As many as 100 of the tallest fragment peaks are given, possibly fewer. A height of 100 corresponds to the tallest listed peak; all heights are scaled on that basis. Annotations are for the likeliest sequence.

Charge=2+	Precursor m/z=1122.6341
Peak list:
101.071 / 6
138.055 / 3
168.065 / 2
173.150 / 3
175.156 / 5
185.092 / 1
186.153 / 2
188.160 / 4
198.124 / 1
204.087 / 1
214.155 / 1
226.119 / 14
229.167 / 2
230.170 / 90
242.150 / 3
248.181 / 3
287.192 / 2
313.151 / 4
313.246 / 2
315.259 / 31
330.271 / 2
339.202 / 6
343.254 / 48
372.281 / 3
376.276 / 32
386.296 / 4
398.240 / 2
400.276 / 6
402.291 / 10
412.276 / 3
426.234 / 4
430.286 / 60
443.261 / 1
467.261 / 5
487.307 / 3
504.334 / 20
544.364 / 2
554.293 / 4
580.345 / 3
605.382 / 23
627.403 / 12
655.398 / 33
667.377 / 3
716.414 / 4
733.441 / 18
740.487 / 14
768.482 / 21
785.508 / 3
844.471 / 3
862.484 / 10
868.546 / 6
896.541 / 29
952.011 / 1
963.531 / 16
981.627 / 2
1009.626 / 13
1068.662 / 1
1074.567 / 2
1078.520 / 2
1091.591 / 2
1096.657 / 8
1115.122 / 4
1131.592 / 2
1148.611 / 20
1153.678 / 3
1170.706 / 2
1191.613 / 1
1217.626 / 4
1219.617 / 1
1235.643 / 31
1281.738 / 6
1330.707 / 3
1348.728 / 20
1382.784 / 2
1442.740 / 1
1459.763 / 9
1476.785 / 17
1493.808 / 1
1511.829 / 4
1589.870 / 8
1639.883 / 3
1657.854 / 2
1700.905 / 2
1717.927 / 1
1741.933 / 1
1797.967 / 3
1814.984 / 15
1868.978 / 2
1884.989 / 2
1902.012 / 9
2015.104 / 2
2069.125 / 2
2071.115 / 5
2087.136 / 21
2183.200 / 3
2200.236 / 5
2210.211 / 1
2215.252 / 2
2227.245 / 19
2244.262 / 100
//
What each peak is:
* 2244.262 = prec
* 230.170 = whole tag
* 430.286 = b2
* 343.254 = b1
* 655.398 = b4
* 376.276 = y1
* 1235.643 = y9
* 315.259 = a1
* 896.541 = b6
* 605.382 = y3
* 768.482 = b5
* 504.334 = y2
* 1148.611 = y8
* 1348.728 = y10
* 733.441 = y4
* 1476.785 = y11
* 963.531 = y6
* 1814.984 = y14
* 740.487 = a5
* 226.119 = int(PQ)
* 1009.626 = b7
* 627.403 = a4
* 862.484 = y5
* 402.291 = a2
* 1902.012 = y15
* 1459.763 = y11-NH3
* 1096.657 = b8
* 1589.870 = y12
* 101.071 = Q immonium
* 1281.738 = b10
* 339.202 = int(PQI)
* 868.546 = a6
* 467.261 = int(PQIQ)
* 1217.626 = y9-H2O
* 716.414 = y4-NH3
* 313.151 = int(SPQ)
* 1511.829 = b12
* 426.234 = int(SPQI)
* 412.276 = b2-H2O
* 1797.967 = y14-NH3
* 487.307 = y2-NH3
* 1639.883 = b13
* 242.150 = int(QI)
* 1153.678 = b9
* 1330.707 = y10-H2O
* 667.377 = int(PQIQLS)
* 580.345 = int(PQIQL)
* 844.471 = y5-H2O
* 981.627 = a7
* 1074.567 = y7-NH3
* 1382.784 = b11
* 1868.978 = b15
* 1884.989 = y15-NH3
* 1091.591 = y7
* 1700.905 = y13-NH3
* 1131.592 = y8-NH3
* 1493.808 = b12-H2O
* 1068.662 = a8
* 214.155 = int(QI-CO)
* 1717.927 = y13
* 185.092 = int(SP)
* 198.124 = int(PQ-CO)
Assignment: [+229.1629]-ISPQIQLSGQTEQTQK[+229.1629]
Certainty: 0.99
Modifications: a TMT 6/10/11-plex tag on the N-terminus and a TMT 6/10/11-plex tag on K16; Elemental formula: C91[13C]8H168N24[15N]2O32; Calculated mass: 2243.2527 Da; Precursor error: +0.4 ppm; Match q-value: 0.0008; Protein match: Cornulin (CRNN, Q9UBG3); Protein positions: 179-194; Organism: Homo sapiens; Precursor neutral mass: 2243.254 Da; Residues whose order the peaks leave open: none

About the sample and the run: In terms of species, the sample is from Homo sapiens. Experimental condition: material: esophageal biopsy; multiplexed: Barrett's esophagus, paired adjacent normal and non-Barrett's control biopsies. Digestion protease: trypsin. The experiment used Q Exactive HF-X as its mass spectrometer. The peak lists were processed by MaxQuant, which moves fragments of known charge to their 1+ m/z.